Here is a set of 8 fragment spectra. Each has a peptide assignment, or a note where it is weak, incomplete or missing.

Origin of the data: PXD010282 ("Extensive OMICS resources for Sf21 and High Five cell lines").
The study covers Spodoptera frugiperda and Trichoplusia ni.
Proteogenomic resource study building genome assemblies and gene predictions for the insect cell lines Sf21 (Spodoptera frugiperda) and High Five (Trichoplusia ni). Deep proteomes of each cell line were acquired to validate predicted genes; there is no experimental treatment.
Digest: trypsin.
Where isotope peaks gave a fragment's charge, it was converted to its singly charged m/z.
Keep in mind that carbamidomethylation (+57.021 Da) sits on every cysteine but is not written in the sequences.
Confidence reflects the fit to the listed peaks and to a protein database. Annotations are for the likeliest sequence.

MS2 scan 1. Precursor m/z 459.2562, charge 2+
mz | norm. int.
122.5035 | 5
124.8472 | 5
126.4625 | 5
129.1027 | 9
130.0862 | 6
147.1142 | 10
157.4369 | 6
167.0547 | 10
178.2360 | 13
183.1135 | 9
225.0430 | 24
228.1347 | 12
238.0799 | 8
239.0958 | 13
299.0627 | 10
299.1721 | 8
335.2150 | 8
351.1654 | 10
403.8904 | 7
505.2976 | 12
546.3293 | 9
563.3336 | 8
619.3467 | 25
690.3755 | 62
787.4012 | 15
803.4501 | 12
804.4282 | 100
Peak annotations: 129.1027 [y1-H2O+], 130.0862 [y1-NH3+], 147.1142 [y1+], 228.1347 [b2+], 299.1721 [b3+], 505.2976 [y5+], 619.3467 [y6+], 690.3755 [y7+], 787.4012 [y8-NH3+], 804.4282 [y8+]
Candidate peptides:
1) INANGTSLK (0.90)
Share of listed intensity explained: 62% | Bond coverage: 5 of 8 | Residues whose order the peaks leave open: G5-L8

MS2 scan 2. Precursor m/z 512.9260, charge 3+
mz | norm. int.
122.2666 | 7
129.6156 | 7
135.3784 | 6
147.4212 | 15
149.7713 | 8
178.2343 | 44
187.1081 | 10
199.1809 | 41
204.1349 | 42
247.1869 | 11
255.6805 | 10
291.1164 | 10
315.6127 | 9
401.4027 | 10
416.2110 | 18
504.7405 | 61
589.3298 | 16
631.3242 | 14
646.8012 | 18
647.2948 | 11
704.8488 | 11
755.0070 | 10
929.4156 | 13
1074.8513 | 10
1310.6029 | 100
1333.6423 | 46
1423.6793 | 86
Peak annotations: no assignments
Candidate peptides: no reliable match

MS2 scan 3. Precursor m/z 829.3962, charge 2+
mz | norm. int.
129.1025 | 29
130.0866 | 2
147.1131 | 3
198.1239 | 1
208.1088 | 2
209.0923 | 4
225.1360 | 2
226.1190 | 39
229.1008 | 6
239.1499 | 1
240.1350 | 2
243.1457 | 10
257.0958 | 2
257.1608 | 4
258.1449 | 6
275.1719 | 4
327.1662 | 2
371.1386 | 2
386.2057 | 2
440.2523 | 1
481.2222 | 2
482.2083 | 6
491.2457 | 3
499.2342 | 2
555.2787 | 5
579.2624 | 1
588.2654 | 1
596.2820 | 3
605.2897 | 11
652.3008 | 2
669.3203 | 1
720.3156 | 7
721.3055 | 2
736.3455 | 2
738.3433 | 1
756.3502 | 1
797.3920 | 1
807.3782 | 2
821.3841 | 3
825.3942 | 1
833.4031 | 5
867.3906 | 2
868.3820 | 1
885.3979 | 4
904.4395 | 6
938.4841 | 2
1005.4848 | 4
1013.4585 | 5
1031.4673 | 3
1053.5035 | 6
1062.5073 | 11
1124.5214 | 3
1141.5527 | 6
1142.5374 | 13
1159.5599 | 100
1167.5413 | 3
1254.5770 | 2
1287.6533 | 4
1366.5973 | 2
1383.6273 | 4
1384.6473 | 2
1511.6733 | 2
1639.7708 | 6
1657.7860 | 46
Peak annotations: 129.1025 [y1-H2O+], 130.0866 [y1-NH3+], 147.1131 [y1+], 257.1608 [y2-H2O+], 258.1449 [y2-NH3+], 275.1719 [y2+], 386.2057 [y3-H2O+], 499.2342 [b4-H2O+], 756.3502 [b13++], 1124.5214 [y10-NH3+], 1141.5527 [y10+], 1254.5770 [b11+], 1366.5973 [b12-NH3+], 1383.6273 [b12+], 1511.6733 [b13+], 1657.7860 [precursor+]
Candidate peptides:
1) QMKEEVEH(+15.99)AVGEQK (0.30)
2) QM(+15.99)KEEVEHAVGEQK (0.25)
3) anything else (0.45)
Localization is not certain.

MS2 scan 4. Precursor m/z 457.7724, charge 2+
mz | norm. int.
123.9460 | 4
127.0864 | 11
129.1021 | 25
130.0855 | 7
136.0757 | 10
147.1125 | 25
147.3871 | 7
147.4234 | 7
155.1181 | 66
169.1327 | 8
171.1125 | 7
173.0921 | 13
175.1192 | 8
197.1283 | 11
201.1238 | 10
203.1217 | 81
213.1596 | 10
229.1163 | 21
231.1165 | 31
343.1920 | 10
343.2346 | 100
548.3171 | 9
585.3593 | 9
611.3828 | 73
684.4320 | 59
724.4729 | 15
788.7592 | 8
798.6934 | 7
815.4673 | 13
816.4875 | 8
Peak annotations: 129.1021 [y1-H2O+], 130.0855 [y1-NH3+], 147.1125 [y1+], 169.1327 [internal PV-CO], 197.1283 [internal PV], 201.1238 [internal VE-CO], 203.1217 [a2+], 229.1163 [internal VE], 231.1165 [b2+], 343.2346 [y3+], 585.3593 [y5+], 684.4320 [y6+], 815.4673 [y7+]
Candidate peptides:
1) VMVEIPVK (0.90)
Share of listed intensity explained: 59% | Bond coverage: 5 of 7 | Protein: G-patch domain and KOW motifs-containing protein (LOC113503309, A0A7E5WLG1) | Protein positions: 240-247 | Residues whose order the peaks leave open: E4-I5, P6-V7

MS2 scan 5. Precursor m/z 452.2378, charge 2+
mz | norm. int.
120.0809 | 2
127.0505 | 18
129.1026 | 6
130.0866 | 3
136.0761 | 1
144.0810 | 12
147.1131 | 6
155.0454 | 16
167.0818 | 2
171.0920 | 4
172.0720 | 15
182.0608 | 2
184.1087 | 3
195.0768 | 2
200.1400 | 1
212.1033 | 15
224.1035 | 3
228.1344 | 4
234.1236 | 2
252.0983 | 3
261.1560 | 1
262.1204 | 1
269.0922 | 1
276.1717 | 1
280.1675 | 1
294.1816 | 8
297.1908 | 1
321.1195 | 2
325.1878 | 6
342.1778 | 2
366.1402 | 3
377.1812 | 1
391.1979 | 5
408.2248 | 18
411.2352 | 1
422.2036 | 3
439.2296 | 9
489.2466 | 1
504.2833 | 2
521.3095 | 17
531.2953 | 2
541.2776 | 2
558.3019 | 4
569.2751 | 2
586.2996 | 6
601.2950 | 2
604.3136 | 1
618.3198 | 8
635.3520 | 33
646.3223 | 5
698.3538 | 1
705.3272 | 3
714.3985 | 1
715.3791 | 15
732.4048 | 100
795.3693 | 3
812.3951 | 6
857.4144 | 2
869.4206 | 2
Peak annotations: 120.0809 [F immonium], 129.1026 [y1-H2O+], 130.0866 [y1-NH3+], 147.1131 [y1+], 155.0454 [b2-NH3+], 172.0720 [b2+], 184.1087 [internal NP-CO], 200.1400 [internal NI-CO], 212.1033 [internal NP], 228.1344 [internal NI], 234.1236 [internal NF-CO], 252.0983 [b3-NH3+], 261.1560 [y4++], 262.1204 [internal NF], 276.1717 [y2-H2O+], 294.1816 [y2+], 325.1878 [internal PNI], 342.1778 [internal NIN], 366.1402 [b4-NH3+], 391.1979 [y3-NH3+], 408.2248 [y3+], 439.2296 [internal NPNI], 489.2466 [internal NINF], 504.2833 [y4-NH3+], 521.3095 [y4+], 586.2996 [internal PNINF], 618.3198 [y5-NH3+], 635.3520 [y5+], 715.3791 [y6-NH3+], 732.4048 [y6+]
Candidate peptides:
1) GNPNINFK (0.98)
Share of listed intensity explained: 78% | Bond coverage: 6 of 7 | Protein: Regucalcin (LOC113500261, A0A7E5W7X7) | Protein positions: 317-324 | Residues whose order the peaks leave open: G1-N2

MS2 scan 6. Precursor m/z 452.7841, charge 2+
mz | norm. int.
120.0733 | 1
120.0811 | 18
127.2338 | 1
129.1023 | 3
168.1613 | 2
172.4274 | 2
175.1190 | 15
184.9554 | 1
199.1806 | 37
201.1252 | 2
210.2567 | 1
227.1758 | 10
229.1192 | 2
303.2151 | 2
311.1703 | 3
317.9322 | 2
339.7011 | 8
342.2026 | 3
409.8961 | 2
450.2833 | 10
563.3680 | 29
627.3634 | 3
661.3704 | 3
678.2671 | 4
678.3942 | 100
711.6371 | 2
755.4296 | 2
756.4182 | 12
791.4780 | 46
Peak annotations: 120.0811 [F immonium], 175.1190 [y1+], 199.1806 [a2+], 201.1252 [internal LD-CO], 227.1758 [b2+], 229.1192 [internal LD], 303.2151 [y2+], 339.7011 [y5++], 342.2026 [b3+], 450.2833 [y3+], 563.3680 [y4+], 661.3704 [y5-NH3+], 678.3942 [y5+], 791.4780 [y6+]
Candidate peptides:
1) LLDLFKR (0.90)
Share of listed intensity explained: 87% | Bond coverage: 6 of 6 | Residues whose order the peaks leave open: none

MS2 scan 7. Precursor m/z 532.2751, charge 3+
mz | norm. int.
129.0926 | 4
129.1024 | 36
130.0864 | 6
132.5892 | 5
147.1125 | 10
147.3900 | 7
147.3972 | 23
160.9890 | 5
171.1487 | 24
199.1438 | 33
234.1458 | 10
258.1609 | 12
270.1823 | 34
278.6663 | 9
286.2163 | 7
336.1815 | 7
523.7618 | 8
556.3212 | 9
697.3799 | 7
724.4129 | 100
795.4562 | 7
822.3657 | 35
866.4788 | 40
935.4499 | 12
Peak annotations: no assignments
Candidate peptides: no reliable match

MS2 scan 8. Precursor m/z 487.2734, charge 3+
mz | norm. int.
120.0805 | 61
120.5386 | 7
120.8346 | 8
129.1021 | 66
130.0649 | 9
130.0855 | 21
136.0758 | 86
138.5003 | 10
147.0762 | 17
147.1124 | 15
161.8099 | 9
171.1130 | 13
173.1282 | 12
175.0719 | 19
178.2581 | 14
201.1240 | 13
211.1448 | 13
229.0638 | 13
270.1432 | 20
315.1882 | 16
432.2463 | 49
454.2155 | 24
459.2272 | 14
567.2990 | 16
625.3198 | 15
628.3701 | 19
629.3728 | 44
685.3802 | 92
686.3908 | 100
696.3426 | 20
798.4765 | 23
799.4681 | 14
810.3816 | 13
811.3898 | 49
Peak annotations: no assignments
Candidate peptides: no confident match